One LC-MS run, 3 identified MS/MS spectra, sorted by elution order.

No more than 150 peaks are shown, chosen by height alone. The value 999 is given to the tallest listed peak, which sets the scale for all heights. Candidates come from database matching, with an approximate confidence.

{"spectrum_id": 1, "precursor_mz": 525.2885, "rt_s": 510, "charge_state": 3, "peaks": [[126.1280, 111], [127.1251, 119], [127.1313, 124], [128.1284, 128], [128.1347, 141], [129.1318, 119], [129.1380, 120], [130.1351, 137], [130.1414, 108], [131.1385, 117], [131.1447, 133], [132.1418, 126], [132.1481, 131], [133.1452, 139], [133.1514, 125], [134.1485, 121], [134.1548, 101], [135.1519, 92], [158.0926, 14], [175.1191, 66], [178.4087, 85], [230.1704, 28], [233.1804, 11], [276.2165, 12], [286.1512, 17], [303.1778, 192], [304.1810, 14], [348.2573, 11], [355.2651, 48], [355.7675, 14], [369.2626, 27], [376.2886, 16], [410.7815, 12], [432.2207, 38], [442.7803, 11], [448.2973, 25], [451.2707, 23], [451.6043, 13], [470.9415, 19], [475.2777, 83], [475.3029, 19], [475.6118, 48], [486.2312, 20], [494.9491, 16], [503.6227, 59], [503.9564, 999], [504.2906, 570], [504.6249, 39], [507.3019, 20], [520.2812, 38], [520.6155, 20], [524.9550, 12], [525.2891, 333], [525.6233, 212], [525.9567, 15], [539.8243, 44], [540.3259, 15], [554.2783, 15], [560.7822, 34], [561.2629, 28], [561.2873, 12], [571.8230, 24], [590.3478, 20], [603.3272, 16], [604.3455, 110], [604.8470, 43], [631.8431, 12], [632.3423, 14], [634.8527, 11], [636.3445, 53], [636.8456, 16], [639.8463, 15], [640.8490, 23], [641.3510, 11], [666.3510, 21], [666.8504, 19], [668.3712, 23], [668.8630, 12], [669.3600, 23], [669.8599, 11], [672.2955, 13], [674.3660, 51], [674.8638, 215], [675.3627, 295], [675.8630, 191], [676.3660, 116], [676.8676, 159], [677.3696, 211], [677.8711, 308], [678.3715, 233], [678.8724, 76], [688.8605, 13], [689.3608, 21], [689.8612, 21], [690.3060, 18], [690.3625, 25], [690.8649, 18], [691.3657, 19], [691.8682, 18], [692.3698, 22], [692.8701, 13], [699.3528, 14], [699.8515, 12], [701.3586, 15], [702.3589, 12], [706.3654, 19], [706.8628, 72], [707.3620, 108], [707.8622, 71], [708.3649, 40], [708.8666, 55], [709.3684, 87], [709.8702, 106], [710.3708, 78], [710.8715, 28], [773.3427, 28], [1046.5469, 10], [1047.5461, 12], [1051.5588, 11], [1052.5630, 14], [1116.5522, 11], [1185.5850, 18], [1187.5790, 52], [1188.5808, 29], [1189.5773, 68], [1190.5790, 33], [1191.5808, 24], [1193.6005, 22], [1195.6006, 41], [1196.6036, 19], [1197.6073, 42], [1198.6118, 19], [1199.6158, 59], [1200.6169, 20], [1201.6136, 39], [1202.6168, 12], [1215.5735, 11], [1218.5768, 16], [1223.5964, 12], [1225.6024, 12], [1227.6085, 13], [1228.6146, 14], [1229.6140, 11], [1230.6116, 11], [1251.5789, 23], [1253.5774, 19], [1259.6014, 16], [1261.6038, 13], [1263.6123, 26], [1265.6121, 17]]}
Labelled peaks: y1 +R at 175.1191, y2 +Q at 303.1778, y3 +E at 432.2207, y4 +E at 561.2629, y5 +E at 690.3060, b1++ +[+304.2071]-K[+304.2071] at 369.2626, b2++ +M[+15.9949] at 442.7803, b3++ +E at 507.3019, b4++ +E at 571.8230, b5++ +E at 636.3445, y1-NH3 at 158.0926, y2-NH3 at 286.1512, y5-H2O at 672.2955, y6-CH4SO at 773.3427, prec-CH4SO+++ at 503.9564, prec+++ at 525.2891, reporter at 126.1280, reporter at 127.1251, reporter at 127.1313, reporter at 128.1284, reporter at 128.1347, reporter at 129.1318, reporter at 129.1380, reporter at 130.1351, reporter at 130.1414, reporter at 131.1385, reporter at 131.1447, reporter at 132.1418, reporter at 132.1481, reporter at 133.1452, reporter at 133.1514, reporter at 134.1485, reporter at 134.1548, reporter at 135.1519, y2 isotope at 304.1810, prec-CH4SO+++ isotope at 504.2906, prec-CH4SO+++ 2nd isotope at 504.6249, prec+++ isotope at 525.6233, prec+++ 2nd isotope at 525.9567, b5++ isotope at 636.8456
Candidate: [+304.2071]-K[+304.2071]M[+15.9949]EEEQR
Confidence in the match: 90%

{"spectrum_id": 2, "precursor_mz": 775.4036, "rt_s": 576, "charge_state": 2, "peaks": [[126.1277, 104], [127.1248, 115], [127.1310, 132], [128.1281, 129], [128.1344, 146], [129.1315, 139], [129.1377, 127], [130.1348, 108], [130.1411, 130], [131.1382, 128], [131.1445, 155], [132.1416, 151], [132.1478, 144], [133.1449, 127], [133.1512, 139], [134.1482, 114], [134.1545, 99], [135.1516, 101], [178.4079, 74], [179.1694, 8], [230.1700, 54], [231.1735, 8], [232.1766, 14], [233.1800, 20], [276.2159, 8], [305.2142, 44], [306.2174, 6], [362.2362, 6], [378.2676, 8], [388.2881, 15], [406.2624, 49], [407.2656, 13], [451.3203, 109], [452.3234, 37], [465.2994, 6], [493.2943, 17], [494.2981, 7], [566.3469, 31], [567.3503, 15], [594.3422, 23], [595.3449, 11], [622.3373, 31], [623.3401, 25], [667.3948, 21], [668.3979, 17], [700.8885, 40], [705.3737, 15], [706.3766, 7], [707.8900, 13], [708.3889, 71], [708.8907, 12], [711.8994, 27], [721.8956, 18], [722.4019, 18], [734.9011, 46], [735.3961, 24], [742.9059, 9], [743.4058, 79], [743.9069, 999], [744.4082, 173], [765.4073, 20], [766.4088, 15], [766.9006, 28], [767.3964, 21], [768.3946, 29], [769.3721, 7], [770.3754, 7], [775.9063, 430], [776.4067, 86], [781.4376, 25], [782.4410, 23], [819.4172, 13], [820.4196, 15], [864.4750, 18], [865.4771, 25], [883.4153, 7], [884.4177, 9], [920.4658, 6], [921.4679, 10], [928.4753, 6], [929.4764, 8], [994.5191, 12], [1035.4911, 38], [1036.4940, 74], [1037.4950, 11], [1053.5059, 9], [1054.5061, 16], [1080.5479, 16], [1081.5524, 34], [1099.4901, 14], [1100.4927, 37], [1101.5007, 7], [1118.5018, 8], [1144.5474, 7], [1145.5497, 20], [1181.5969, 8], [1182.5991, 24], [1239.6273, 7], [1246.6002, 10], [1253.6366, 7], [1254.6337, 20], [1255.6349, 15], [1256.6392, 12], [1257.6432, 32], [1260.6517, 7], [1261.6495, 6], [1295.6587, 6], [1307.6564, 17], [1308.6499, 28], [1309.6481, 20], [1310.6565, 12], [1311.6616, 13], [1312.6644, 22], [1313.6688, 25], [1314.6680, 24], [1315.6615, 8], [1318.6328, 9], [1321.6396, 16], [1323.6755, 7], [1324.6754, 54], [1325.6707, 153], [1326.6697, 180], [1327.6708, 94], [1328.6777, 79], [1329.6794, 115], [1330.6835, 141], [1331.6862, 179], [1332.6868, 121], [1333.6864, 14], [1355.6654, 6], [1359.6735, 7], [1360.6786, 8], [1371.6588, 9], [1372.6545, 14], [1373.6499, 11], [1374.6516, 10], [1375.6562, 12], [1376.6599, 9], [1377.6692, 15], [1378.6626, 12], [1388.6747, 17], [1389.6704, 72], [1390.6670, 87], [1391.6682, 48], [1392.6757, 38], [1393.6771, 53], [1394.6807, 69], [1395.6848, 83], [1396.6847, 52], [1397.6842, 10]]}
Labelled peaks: y1 +K[+304.2071] at 451.3203, y2 +D at 566.3469, y3 +T at 667.3948, y4 +N at 781.4376, y5 +M[+15.9949] at 928.4753, y7 +SE at 1144.5474, b1 +[+304.2071]-T at 406.2624, b2 +S at 493.2943, b3 +E at 622.3373, b4 +M[+15.9949] at 769.3721, b5 +N at 883.4153, b7 +TD at 1099.4901, y5-CH4SO at 864.4750, y7-CH4SO at 1080.5479, b4-CH4SO at 705.3737, b5-CH4SO at 819.4172, b6-CH4SO at 920.4658, b7-CH4SO at 1035.4911, a1 at 378.2676, a2 at 465.2994, a3 at 594.3422, prec-CH4SO++ at 743.4058, whole tag at 305.2142, reporter at 126.1277, reporter at 127.1248, reporter at 127.1310, reporter at 128.1281, reporter at 128.1344, reporter at 129.1315, reporter at 129.1377, reporter at 130.1348, reporter at 130.1411, reporter at 131.1382, reporter at 131.1445, reporter at 132.1416, reporter at 132.1478, reporter at 133.1449, reporter at 133.1512, reporter at 134.1482, reporter at 134.1545, reporter at 135.1516, whole tag isotope at 306.2174, b1 isotope at 407.2656, y1 isotope at 452.3234, b2 isotope at 494.2981, y2 isotope at 567.3503, a3 isotope at 595.3449, b3 isotope at 623.3401, y3 isotope at 668.3979, b4-CH4SO isotope at 706.3766, b4 isotope at 770.3754, y4 isotope at 782.4410
Candidate: [+304.2071]-TSEM[+15.9949]NTDK[+304.2071]
Confidence in the match: 90%

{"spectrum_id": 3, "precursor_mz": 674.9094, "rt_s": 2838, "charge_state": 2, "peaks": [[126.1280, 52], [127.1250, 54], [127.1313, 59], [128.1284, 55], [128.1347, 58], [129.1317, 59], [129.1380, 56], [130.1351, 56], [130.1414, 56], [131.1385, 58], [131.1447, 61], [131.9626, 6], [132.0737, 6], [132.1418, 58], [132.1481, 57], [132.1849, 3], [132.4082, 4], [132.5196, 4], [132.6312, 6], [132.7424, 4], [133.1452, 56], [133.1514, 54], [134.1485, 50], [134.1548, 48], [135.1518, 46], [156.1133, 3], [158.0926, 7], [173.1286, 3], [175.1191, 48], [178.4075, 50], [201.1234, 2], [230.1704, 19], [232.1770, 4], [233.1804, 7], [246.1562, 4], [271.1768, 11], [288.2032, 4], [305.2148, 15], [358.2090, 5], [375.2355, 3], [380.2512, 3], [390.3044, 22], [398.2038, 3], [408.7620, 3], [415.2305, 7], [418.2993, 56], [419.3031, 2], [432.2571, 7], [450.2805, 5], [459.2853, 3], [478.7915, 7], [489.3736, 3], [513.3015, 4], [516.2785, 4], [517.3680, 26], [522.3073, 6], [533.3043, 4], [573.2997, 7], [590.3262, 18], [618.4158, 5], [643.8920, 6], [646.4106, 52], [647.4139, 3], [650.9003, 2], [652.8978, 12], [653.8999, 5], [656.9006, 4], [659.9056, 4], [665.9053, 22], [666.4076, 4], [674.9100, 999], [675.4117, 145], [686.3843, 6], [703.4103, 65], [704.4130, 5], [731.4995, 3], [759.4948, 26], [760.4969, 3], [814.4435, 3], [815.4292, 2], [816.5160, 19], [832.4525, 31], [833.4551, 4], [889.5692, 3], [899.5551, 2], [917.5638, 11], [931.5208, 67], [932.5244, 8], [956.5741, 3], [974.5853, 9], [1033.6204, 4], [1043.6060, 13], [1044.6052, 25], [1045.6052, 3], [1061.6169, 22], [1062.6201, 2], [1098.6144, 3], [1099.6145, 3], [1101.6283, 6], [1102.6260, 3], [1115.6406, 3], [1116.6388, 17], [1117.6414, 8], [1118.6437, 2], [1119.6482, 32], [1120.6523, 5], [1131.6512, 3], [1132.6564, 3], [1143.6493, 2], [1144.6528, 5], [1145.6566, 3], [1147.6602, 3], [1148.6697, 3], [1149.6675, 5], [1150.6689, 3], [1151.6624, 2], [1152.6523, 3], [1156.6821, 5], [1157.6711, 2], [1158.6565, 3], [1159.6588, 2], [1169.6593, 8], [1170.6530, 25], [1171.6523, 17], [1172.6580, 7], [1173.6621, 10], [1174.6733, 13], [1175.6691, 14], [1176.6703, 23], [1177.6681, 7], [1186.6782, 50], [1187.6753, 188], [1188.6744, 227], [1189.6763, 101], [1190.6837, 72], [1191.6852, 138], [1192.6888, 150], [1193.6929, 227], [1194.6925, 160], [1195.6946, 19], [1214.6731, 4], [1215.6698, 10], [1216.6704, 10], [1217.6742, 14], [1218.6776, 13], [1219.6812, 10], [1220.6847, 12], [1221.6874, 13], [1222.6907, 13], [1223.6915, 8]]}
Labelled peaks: y1 +R at 175.1191, y2 +L at 288.2032, y3 +S at 375.2355, y4 +G at 432.2571, y5 +T at 533.3043, y6 +G at 590.3262, y7 +L at 703.4103, y8 +E at 832.4525, y9 +V at 931.5208, b1 +[+304.2071]-L at 418.2993, b2 +V at 517.3680, b3 +E at 646.4106, b4 +L at 759.4948, b5 +G at 816.5160, b6 +T at 917.5638, b7 +G at 974.5853, b8 +S at 1061.6169, y1-NH3 at 158.0926, y2-NH3 at 271.1768, y3-NH3 at 358.2090, y4-NH3 at 415.2305, y5-NH3 at 516.2785, y6-NH3 at 573.2997, y7-NH3 at 686.3843, y8-H2O at 814.4435, y8-NH3 at 815.4292, b6-H2O at 899.5551, b7-H2O at 956.5741, b8-H2O at 1043.6060, b9-H2O at 1156.6821, a1 at 390.3044, a2 at 489.3736, a3 at 618.4158, a4 at 731.4995, a6 at 889.5692, a8 at 1033.6204, prec-H2O++ at 665.9053, prec++ at 674.9100, whole tag at 305.2148, reporter at 126.1280, reporter at 127.1250, reporter at 127.1313, reporter at 128.1284, reporter at 128.1347, reporter at 129.1317, reporter at 129.1380, reporter at 130.1351, reporter at 130.1414, reporter at 131.1385, reporter at 131.1447, reporter at 132.1418, reporter at 132.1481, reporter at 133.1452, reporter at 133.1514, reporter at 134.1485, reporter at 134.1548, reporter at 135.1518, b1 isotope at 419.3031, b3 isotope at 647.4139, prec-H2O++ isotope at 666.4076, prec++ isotope at 675.4117, y7 isotope at 704.4130, b4 isotope at 760.4969, y8 isotope at 833.4551, y9 isotope at 932.5244, b8 isotope at 1062.6201
Candidate: [+304.2071]-LVELGTGSLR
Confidence in the match: 99%

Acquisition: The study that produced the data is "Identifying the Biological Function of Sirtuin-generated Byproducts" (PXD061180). Taxon: Homo sapiens. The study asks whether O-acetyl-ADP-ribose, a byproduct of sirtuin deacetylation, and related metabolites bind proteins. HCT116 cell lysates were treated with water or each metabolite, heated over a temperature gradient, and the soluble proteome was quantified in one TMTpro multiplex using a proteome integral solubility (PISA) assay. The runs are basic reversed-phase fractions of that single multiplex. Sample conditions: strain: HCT116; material: cell lysate; extract: soluble fraction after 48-58 °C heat gradient; multiplexed treatments: water control, O-acetyl-ADP-ribose, ADP-ribose, nicotinamide, NAD, AMP (1 mM each). Proteins were digested with trypsin. MS instrument: Orbitrap Fusion Lumos | fragmentation: HCD.